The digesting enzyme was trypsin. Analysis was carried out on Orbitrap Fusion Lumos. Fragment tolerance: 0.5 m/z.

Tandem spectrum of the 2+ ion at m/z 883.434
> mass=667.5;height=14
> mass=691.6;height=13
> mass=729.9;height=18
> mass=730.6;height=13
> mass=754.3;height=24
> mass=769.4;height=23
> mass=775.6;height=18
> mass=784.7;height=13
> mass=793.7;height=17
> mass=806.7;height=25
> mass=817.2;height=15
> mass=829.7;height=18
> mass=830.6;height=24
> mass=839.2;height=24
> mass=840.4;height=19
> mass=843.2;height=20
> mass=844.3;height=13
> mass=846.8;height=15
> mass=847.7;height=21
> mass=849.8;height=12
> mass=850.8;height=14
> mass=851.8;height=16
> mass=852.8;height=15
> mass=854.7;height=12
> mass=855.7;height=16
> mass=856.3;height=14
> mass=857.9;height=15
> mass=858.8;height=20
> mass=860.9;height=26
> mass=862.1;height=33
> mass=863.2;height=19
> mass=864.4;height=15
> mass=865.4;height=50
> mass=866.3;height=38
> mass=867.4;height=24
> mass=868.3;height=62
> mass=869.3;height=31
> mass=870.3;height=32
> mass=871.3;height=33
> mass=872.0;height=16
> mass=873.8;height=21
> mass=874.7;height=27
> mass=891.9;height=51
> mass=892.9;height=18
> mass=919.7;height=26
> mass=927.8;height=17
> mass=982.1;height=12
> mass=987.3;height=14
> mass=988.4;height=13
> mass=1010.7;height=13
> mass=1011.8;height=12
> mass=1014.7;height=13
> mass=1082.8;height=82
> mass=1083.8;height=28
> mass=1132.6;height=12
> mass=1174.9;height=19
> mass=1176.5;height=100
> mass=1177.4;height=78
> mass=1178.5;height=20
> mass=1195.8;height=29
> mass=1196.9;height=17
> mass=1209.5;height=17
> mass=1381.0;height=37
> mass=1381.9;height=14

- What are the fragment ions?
  667.5 b(7)-17 | 691.6 y(7) | 806.7 y(8) | 829.7 b(8)-18 | 847.7 b(8) | 874.7 prec-18(2+) | 919.7 y(9) | 1082.8 y(10) | 1083.8 y(10) isotope | 1195.8 y(11) | 1196.9 y(11) isotope | 1381.0 y(13) | 1381.9 y(13) isotope

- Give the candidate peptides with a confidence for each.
    DNGVGQIYIDGELSASK (confidence 0.99)